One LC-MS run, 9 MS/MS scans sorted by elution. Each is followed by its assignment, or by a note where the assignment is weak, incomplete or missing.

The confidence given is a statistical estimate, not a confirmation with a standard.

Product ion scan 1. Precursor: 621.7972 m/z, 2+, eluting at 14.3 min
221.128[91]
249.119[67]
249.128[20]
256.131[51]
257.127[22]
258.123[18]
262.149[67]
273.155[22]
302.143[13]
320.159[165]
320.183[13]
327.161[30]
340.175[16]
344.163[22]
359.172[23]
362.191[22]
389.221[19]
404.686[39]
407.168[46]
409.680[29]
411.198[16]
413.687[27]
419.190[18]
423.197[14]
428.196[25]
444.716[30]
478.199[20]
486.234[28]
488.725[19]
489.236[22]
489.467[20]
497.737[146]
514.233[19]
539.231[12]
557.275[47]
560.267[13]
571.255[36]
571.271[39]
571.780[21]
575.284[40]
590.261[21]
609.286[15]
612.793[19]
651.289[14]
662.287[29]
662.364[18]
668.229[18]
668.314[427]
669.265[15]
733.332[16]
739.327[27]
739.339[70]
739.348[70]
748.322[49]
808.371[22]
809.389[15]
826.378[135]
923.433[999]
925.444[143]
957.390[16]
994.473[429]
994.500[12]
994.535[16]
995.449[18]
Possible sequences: no confident match

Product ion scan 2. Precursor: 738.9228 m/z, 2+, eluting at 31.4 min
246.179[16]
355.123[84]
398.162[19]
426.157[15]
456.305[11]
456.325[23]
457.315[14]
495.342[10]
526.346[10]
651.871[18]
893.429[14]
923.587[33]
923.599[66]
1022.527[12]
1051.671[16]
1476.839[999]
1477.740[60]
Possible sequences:
- IPASELNPAQPVLK (55%)
Peak identities: 456.325 [y4] | 1476.839 [prec]

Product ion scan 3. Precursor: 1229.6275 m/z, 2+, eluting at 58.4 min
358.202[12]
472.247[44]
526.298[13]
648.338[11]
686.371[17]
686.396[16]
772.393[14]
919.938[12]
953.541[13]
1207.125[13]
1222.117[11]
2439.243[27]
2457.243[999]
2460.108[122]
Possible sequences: no confident match

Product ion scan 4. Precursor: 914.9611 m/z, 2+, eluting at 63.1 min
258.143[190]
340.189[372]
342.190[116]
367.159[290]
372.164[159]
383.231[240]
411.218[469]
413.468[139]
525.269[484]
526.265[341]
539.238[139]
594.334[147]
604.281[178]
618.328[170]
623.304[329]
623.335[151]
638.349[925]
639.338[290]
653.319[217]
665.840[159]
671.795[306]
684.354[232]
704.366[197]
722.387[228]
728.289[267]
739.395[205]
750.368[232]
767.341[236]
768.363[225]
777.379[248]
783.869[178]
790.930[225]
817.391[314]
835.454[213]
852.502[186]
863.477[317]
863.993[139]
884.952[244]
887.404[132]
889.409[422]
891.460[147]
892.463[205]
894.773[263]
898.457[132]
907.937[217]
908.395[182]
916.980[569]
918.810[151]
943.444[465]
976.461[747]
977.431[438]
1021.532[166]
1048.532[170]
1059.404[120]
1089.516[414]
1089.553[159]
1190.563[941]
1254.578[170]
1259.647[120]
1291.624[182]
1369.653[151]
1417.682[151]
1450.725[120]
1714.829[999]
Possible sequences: unidentified
Seems to contain ions of: IPEANITISTDAYYTR (2+, m/z 914.46): 340.189 [b3] | 525.269 [b5] | 638.349 [b6] | 739.395 [b7] | 889.409 [y7] | 1089.516 [y9] | 1190.563 [y10] | 1714.829 [y15]

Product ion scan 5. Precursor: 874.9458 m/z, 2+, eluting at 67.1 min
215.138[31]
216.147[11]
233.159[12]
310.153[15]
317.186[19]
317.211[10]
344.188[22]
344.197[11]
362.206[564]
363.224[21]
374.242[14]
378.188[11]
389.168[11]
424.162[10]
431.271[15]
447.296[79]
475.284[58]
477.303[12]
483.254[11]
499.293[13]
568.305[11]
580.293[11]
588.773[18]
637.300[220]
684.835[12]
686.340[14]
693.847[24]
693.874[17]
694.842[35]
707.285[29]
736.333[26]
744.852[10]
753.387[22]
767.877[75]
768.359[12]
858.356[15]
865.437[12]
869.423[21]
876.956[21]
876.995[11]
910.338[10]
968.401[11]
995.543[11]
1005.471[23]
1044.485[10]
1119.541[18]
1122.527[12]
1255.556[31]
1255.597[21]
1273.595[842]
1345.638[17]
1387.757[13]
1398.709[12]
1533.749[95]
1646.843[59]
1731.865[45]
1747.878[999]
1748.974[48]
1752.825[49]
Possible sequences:
- TIFIPGNHDWYSGIK with an M+1 precursor (90%)
Order not fixed by the main ion series: H8-D9, W10-G13, I14-K15
Peak identities: 753.387 [y6] | 1005.471 [y8] | 1119.541 [y9] | 588.773 [y10^2] | 1273.595 [y11] | 637.300 [y11^2] | 693.847 [y12^2] | 1533.749 [y13] | 1646.843 [y14] | 215.138 [b2] | 362.206 [b3] | 475.284 [b4] | 744.852 [b13^2] | 1255.597 [y11-18] | 684.835 [y12-18^2] | 344.197 [b3-18] | 736.333 [b13-17^2] | 447.296 [a4] | 865.437 [prec-18^2] | 1747.878 [prec] | 374.242 [int. IFI] | 707.285 [int. PGNHDW]

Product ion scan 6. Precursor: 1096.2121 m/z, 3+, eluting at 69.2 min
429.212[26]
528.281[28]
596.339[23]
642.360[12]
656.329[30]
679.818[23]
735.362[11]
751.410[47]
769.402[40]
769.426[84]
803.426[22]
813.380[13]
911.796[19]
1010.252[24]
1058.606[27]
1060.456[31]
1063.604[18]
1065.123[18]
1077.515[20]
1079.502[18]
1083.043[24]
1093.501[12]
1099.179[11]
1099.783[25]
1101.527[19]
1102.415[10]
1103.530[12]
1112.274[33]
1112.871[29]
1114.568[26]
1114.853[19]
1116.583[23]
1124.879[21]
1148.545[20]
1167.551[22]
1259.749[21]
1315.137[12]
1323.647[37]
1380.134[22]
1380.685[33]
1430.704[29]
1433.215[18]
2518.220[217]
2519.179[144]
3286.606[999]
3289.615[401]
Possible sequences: unknown

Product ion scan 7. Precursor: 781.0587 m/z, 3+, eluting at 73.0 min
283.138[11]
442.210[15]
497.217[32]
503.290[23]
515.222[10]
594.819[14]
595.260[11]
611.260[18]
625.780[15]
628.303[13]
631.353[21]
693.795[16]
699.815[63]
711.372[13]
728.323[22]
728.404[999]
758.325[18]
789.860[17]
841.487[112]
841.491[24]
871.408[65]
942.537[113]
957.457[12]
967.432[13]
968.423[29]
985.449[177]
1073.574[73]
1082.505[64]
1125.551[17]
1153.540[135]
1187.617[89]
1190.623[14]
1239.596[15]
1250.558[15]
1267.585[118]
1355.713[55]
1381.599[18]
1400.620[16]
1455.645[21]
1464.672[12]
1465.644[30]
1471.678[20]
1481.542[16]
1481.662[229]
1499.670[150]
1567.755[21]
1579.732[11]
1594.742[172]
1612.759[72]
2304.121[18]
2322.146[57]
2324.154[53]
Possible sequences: no peptide assigned
Seems to contain ions of: GWHVDYINPANMTIPQTNLR (3+, m/z 780.72): 503.290 [y4] | 595.260 [b5] | 631.353 [y5] | 728.404 [y6] | 758.325 [b6] | 841.491 [y7] | 871.408 [b7] | 942.537 [y8] | 985.449 [b8] | 1073.574 [y9] | 1082.505 [b9] | 1153.540 [b10] | 1187.617 [y10] | 1267.585 [b11] | 1355.713 [y12] | 1499.670 [b13] | 1612.759 [b14]

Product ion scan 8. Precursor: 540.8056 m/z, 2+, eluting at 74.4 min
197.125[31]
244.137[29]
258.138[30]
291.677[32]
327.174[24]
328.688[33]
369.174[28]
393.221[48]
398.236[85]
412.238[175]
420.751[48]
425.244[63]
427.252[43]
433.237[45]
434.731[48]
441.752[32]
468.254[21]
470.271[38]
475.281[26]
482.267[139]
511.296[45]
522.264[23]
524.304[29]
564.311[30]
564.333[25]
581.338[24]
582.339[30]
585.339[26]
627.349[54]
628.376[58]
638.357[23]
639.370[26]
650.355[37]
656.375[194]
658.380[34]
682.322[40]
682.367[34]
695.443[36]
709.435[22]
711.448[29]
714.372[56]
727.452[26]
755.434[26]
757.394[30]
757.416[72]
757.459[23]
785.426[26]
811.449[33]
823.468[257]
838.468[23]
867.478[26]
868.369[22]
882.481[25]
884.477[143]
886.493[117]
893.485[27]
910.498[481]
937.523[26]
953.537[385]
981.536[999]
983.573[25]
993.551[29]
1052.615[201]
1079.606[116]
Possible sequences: no peptide assigned

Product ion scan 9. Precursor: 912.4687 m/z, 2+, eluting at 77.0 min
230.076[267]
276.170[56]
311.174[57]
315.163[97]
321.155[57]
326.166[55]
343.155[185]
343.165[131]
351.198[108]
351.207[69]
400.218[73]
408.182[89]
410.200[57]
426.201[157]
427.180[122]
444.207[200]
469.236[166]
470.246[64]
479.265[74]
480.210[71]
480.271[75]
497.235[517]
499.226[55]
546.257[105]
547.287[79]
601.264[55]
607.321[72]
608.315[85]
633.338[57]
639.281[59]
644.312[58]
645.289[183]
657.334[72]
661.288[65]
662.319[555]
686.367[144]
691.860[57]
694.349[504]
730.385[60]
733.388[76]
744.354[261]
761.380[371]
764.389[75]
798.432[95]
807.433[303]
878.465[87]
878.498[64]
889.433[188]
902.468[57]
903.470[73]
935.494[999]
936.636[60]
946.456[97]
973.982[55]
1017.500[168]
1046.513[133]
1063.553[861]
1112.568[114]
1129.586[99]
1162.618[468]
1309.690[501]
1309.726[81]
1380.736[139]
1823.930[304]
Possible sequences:
- NDLTAFVQGAISQQGFK (50%)
- DNLTAFVQGAISQQGFK (40%)
Peak identities for the leading candidate: 351.207 [y3] | 479.265 [y4] | 607.321 [y5] | 694.349 [y6] | 807.433 [y7] | 878.465 [y8] | 935.494 [y9] | 1063.553 [y10] | 1162.618 [y11] | 1309.690 [y12] | 1380.736 [y13] | 230.076 [b2] | 343.165 [b3] | 444.207 [b4] | 662.319 [b6] | 761.380 [b7] | 889.433 [b8] | 946.456 [b9] | 1017.500 [b10] | 276.170 [y2-18] | 1046.513 [y10-17] | 426.201 [b4-18] | 427.180 [b4-17] | 497.235 [b5-18] | 644.312 [b6-18] | 645.289 [b6-17] | 744.354 [b7-17] | 1112.568 [b11-18] | 315.163 [a3] | 733.388 [a7] | 903.470 [prec-18^2] | 1823.930 [prec] | 400.218 [int. AISQ]

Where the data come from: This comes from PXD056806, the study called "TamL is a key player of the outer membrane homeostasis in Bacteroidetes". Taxon: Flavobacterium johnsoniae. Sample conditions: medium: CYE medium. Cleaved with trypsin. The instrument in this experiment was timsTOF Pro.